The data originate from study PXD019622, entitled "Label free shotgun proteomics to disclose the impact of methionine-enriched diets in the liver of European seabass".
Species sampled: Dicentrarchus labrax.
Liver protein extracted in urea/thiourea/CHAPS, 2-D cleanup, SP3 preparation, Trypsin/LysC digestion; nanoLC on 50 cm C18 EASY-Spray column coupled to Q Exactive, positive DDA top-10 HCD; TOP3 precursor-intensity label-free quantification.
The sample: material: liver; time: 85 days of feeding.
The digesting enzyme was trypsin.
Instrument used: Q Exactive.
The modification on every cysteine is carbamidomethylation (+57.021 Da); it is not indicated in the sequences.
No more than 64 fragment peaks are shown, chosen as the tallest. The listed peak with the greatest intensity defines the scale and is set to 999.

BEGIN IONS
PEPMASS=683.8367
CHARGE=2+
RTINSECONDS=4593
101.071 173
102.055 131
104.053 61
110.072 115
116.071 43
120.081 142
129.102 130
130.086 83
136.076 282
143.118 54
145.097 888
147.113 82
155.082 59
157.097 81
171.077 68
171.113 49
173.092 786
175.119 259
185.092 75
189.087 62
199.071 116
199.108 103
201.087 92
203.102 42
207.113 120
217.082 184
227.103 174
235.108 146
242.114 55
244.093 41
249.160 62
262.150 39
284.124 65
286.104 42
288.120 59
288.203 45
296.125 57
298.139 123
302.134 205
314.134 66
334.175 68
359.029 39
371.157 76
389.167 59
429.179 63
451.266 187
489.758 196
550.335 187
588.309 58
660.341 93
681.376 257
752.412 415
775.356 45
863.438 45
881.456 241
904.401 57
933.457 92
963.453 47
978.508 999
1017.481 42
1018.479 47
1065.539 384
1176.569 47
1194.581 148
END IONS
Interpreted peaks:
102.055 → E immonium
104.053 → M immonium
136.076 → Y immonium
145.097 → a_2
155.082 → b_2-H2O
157.097 → int SP-CO
173.092 → b_2
175.119 → y_1
185.092 → int SP
189.087 → int ES-CO
199.071 → int ES-H2O
199.108 → int PE-CO
201.087 → int AE
217.082 → int ES
227.103 → int PE
284.124 → b_3-H2O
288.120 → int AES
288.203 → y_2
296.125 → int ESP-H2O
298.139 → int PEA
302.134 → b_3
314.134 → int ESP
371.157 → b_4-H2O
389.167 → b_4
429.179 → int PEAM
451.266 → y_3
489.758 → y_8^2
550.335 → y_4
681.376 → y_5
752.412 → y_6
863.438 → y_7-H2O
881.456 → y_7
978.508 → y_8
1065.539 → y_9
1176.569 → y_10-H2O
1194.581 → y_10
Leading candidate: TAESPEAMVYLR (near certain, 99%)
Chemical formula: C59H95N15O20S | Calculated monoisotopic mass: 1365.6599 Da | Explained intensity: 78% | Cleavages seen: 10 of 11 | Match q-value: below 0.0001 | From protein: Vitellogenin domain-containing protein (apobb.1, A0A8C4GX89) | Taxon: Dicentrarchus labrax | Precursor neutral mass: 1365.659 Da | Order taken from the database: T1-A2